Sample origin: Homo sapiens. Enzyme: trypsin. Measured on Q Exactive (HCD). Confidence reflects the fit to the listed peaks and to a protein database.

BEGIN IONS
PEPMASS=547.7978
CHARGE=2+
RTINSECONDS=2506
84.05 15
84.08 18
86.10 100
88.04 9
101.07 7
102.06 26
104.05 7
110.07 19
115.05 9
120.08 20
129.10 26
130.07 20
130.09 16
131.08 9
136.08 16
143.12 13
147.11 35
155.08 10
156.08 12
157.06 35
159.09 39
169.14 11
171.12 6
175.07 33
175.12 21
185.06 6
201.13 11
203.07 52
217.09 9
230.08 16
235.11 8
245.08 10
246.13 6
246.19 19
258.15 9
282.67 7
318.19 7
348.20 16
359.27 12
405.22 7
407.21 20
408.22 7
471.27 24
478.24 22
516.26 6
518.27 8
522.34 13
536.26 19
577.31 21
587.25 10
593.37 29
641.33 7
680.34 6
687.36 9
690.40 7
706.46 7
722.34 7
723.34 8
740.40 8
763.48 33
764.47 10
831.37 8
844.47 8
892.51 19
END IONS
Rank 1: SDEGIAYLVK
Assignment confidence: near certain, 99%
Chemical formula: C49H79N11O17; Calculated monoisotopic mass: 1093.5655 Da; Error: +14.2 ppm; Share of listed intensity explained: 49%; Backbone bonds with an ion: 8 of 9; From protein: Replication factor C subunit 4 (RFC4, P35249); Residues: 223-232; Observed mass: 1093.581 Da; Order not fixed by the main ion series: S1-D2
Assigned peaks:
y1+	147.11
y2+	246.19
y3+	359.27
y4+	522.34
y5+	593.37
y6+	706.46
y7+	763.48
y8+	892.51
b2+	203.07
y1-H2O+	129.10
y1-NH3+	130.09
b2-H2O+	185.06
a2+	175.07
int. IAY	348.20
int. GIAY	405.22
immonium E-H2O	84.05
immonium K-NH3	84.08
immonium L/I	86.10
immonium D	88.04
immonium E	102.06
immonium Y	136.08